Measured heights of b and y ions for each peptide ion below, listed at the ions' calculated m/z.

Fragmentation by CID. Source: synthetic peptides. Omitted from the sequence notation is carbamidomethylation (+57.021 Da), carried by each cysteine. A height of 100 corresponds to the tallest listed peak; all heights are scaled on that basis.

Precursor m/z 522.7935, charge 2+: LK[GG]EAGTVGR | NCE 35
	870.468 / 1 b8
	813.446 / 9 b7
	714.378 / 5 b6
	689.358 / 100 y7
	613.330 / 11 b5
	560.315 / 39 y6
	556.309 / 14 b4
	489.278 / 35 y5
	485.272 / 33 b3
	466.251 / 50 y8++
	435.738 / 3 b8++
	432.257 / 7 y4
	407.227 / 4 b7++
	357.693 / 1 b6++
	356.229 / 28 b2
	345.182 / 1 y7++
	331.209 / 7 y3
	307.169 / 1 b5++
	232.140 / 8 y2
	216.632 / 1 y4++
	175.119 / 5 y1

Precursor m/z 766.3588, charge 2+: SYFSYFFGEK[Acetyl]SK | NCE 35
	1385.605 / 13 b11
	1298.573 / 16 b10
	1281.615 / 30 y10
	1134.547 / 49 y9
	1128.467 / 12 b9
	1047.515 / 37 y8
	999.425 / 9 b8
	942.403 / 22 b7
	884.451 / 100 y7
	795.335 / 15 b6
	737.383 / 66 y6
	722.843 / 2 y11++
	648.266 / 11 b5
	641.311 / 57 y10++
	590.314 / 79 y5
	567.777 / 1 y9++
	533.293 / 18 y4
	524.261 / 3 y8++
	485.203 / 7 b4
	404.250 / 17 y3
	398.171 / 11 b3
	251.103 / 8 b2
	234.145 / 3 y2

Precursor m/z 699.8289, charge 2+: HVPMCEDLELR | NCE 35
	1261.592 / 1 y10
	1162.523 / 100 y9
	1111.455 / 3 b9
	869.328 / 2 b7
	631.299 / 6 y10++
	581.765 / 8 y9++
	530.330 / 3 y4
	288.203 / 2 y2
	237.135 / 17 b2

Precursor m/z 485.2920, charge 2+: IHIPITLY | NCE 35
	788.503 / 100 b7
	675.419 / 22 b6
	606.350 / 5 y5
	574.371 / 14 b5
	428.750 / 16 y7++
	396.213 / 9 y3
	394.755 / 50 b7++
	364.234 / 6 b3
	338.213 / 3 b6++
	295.165 / 20 y2
	251.150 / 1 b2
	182.081 / 53 y1

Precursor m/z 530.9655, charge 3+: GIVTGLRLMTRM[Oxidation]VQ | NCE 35
	810.520 / 1 b8
	722.910 / 26 b13++
	710.892 / 100 y12++
	697.436 / 1 b7
	673.376 / 3 b12++
	661.358 / 64 y11++
	650.329 / 6 y5
	610.834 / 34 y10++
	599.858 / 3 b11++
	582.323 / 7 y9++
	549.281 / 1 y4
	521.807 / 5 b10++
	471.284 / 6 b9++
	428.250 / 2 b5
	405.763 / 1 b8++
	391.188 / 1 y6++
	371.229 / 7 b4
	349.221 / 1 b7++
	270.181 / 6 b3
	171.113 / 4 b2

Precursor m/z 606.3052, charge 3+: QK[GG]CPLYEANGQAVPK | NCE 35
	1104.514 / 1 b8
	1076.537 / 5 y10
	1033.477 / 2 b7
	913.474 / 11 y9
	904.435 / 6 b6
	844.925 / 5 y14++
	835.901 / 7 b14++
	787.375 / 100 b13++
	784.431 / 19 y8
	741.371 / 6 b5
	737.841 / 16 b12++
	723.856 / 13 y13++
	713.394 / 22 y7
	702.322 / 5 b11++
	643.841 / 4 y12++
	638.293 / 4 b10++
	628.287 / 2 b4
	609.782 / 1 b9++
	599.351 / 16 y6
	595.314 / 11 y11++
	552.761 / 36 b8++
	542.330 / 14 y5
	538.772 / 14 y10++
	531.234 / 6 b3
	517.242 / 24 b7++
	457.241 / 6 y9++
	452.721 / 19 b6++
	414.271 / 5 y4
	392.719 / 4 y8++
	371.204 / 9 b2
	357.201 / 7 y7++
	343.234 / 8 y3
	314.647 / 2 b4++
	300.179 / 3 y6++
	244.166 / 52 y2